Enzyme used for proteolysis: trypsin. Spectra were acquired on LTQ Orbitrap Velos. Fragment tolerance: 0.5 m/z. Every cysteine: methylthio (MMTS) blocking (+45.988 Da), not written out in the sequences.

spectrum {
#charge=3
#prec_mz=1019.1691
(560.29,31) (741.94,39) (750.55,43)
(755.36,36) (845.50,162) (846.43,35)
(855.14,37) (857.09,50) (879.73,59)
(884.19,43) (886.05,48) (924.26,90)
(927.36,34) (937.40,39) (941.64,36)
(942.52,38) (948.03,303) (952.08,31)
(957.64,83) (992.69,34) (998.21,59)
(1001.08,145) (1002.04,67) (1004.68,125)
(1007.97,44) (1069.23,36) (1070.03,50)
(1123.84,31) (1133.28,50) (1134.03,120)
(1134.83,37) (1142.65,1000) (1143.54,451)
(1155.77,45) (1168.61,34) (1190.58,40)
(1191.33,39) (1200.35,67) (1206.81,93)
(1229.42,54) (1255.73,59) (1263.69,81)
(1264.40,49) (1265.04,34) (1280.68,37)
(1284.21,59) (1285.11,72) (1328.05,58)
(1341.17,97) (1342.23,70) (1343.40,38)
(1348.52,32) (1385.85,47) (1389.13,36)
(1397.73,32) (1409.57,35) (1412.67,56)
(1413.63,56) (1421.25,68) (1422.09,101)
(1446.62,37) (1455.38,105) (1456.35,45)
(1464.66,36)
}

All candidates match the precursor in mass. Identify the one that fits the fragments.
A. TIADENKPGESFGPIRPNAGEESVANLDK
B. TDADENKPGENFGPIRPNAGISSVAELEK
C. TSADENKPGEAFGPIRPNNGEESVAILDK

A, which is TIADENKPGESFGPIRPNAGEESVANLDK.

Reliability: 99%
Peak identities: {"560.29": "y5", "1004.68": "y9", "750.55": "y14(2+)", "884.19": "y17(2+)", "957.64": "y18(2+)", "1001.08": "y19(2+)", "1206.81": "y23(2+)", "1263.69": "y24(2+)", "1385.85": "y26(2+)", "924.26": "y26(3+)", "1421.25": "y27(2+)", "948.03": "y27(3+)", "998.21": "b19(2+)", "1155.77": "b22(2+)", "1284.21": "b25(2+)", "1341.17": "b26(2+)", "1397.73": "b27(2+)", "1455.38": "b28(2+)", "755.36": "b7-NH3", "1134.03": "y22-NH3(2+) or y22-H2O(2+)", "1142.65": "y22(2+) or b11"}